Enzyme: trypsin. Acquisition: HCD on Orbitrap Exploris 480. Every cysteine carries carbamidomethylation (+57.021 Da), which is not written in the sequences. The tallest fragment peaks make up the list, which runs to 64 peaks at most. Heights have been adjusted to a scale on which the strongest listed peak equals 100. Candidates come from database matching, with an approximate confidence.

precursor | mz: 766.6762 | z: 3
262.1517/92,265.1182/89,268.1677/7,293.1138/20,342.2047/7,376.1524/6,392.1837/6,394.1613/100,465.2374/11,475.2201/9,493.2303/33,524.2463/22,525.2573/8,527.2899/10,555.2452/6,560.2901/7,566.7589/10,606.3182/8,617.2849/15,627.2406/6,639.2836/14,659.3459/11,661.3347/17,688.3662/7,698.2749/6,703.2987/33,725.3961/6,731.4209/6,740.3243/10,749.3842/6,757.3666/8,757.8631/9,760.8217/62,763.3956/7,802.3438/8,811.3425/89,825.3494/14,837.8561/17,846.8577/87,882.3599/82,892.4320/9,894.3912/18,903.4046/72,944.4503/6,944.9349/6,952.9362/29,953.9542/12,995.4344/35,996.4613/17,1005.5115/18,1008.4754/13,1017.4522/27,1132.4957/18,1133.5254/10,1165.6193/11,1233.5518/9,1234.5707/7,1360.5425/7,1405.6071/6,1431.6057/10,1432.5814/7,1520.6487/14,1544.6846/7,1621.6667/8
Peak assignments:
b3: 394.16
y2: 262.15
y15 2+: 811.34
b2: 265.12
y16 2+: 846.86
y8: 882.36
y17 2+: 903.40
y14 2+: 760.82
y9: 995.43
b4: 493.23
y13 2+: 703.30
y18 2+: 952.94
y19 2+: 1017.45
y4: 524.25
internal-YE: 293.11
y17-H2O 2+: 894.39
y10: 1132.50
y16-H2O 2+: 837.86
y11 2+: 617.28
y5: 639.28
y7: 825.35
y14: 1520.65
a4: 465.24
b6-H2O: 659.35
y10 2+: 566.76
y11: 1233.55
b4-H2O: 475.22
b5: 606.32
y15: 1621.67
y15-H2O 2+: 802.34
internal-EVL: 342.20
internal-YEV: 392.18
y13: 1405.61
b3-H2O: 376.15
Candidates, best first:
  TYEVLATN[Deamidated]GDTHLGGEDFDSR - high, 99%
PTMs: deamidation on N8
Molecular formula: C97H144N26O39
Mass error: -0.7 ppm
Explained intensity: 80%
Bond coverage: 15 of 20
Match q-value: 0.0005
Measured neutral mass: 2297.007 Da
Residues whose order the peaks leave open: T1-Y2, G9-D10, G15-E16, F18-D19, S20-R21